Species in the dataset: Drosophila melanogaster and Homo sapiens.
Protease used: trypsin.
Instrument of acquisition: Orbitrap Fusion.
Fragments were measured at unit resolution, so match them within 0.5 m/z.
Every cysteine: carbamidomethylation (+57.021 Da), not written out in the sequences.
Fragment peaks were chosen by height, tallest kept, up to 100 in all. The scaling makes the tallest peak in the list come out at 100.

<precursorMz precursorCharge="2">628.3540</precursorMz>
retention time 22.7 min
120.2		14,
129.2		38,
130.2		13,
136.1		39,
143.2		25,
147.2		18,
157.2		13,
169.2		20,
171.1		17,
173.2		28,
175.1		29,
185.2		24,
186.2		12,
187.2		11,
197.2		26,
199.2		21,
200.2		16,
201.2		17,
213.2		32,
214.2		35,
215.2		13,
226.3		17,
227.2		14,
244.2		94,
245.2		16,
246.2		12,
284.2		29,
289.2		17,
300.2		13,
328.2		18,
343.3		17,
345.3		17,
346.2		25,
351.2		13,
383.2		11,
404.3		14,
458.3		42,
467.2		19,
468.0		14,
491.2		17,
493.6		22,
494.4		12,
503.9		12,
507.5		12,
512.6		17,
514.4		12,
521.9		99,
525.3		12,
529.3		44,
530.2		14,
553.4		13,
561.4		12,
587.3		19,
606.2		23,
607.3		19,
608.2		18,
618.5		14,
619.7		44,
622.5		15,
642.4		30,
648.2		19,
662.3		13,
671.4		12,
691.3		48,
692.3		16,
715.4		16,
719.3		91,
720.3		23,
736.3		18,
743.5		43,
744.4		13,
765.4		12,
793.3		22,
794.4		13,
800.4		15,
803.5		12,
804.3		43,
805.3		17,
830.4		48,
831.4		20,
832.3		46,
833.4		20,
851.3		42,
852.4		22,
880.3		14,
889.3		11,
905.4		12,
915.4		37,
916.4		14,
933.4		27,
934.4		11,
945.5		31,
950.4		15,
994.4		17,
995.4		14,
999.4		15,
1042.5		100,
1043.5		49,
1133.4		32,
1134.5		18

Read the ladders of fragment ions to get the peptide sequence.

A precursor at m/z 628.3540 with charge 2+ means a neutral mass of 1254.693 Da.

y series, C-terminal end first, starting from the mass of water plus a proton (19.018):
y1 175.1: +156.1 = R
y3 345.3: +170.2 = a gap (could be A + V, or G + L/I, in either order)
y4 458.3: +113.0 = L/I
y5 529.3: +71.0 = A
y6 642.4: +113.1 = L/I
y7 743.5: +101.1 = T
y8 830.4: +86.9 = S
y9 945.5: +115.1 = D
y10 1042.5: +97.0 = P
Gap between the last y ion and the whole peptide (MH+): 213.2 = a gap (could be G + R, or N + V, in either order)

Together the steps give [213.2]PDSTLAL[170.2]R, with each open stretch written as its mass. Any L could be I.

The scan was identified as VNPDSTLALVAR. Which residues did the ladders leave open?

VN accounts for the 213.2 gap (calc. 213.111).
VA accounts for the 170.2 gap (calc. 170.106).
Whole peptide: calculated 1254.693 Da, measured 1254.693.

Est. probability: 0.99
Fragment assignments:
y1: 175.1
y3: 345.3
y4: 458.3
y5: 529.3
y6: 642.4
y7: 743.5
y8: 830.4
y9: 945.5
y10: 1042.5
y10²⁺: 521.9
b2: 214.2
y1-H2O: 157.2
y3-NH3: 328.2
b2-NH3: 197.2
precursor-H2O²⁺: 619.7
y5+i: 530.2
y7+i: 744.4
y8+i: 831.4
y10+i: 1043.5